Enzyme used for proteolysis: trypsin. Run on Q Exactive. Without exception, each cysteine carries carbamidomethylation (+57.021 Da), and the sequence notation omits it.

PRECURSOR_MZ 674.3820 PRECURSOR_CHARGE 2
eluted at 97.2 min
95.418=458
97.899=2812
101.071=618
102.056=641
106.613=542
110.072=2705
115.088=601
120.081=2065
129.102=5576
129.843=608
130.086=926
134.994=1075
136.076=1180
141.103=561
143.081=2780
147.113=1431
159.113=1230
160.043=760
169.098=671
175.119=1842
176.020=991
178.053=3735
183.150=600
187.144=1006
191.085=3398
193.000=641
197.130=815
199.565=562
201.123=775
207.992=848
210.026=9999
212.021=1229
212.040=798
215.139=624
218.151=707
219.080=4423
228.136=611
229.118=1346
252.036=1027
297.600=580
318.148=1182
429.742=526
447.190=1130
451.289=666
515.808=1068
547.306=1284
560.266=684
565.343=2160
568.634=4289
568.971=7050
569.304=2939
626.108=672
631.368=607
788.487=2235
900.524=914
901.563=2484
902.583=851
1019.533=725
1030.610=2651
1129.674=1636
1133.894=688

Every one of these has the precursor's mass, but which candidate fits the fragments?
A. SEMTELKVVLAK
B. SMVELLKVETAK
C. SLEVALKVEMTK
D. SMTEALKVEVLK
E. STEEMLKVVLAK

B

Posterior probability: 0.99
Ion assignments: 129.102 = y1-H2O, 219.080 = b2, 191.085 = a2, 1030.610 = y9, 901.563 = y8, 788.487 = y7, 565.343 = y10²⁺, 1129.674 = y10, 147.113 = y1, 547.306 = y5, 318.148 = b3, 447.190 = b4, 515.808 = y9²⁺, 130.086 = y1-NH3, 900.524 = b8, 201.123 = y2-NH3, 218.151 = y2, 560.266 = b5, 451.289 = y8²⁺, 102.056 = imm(E)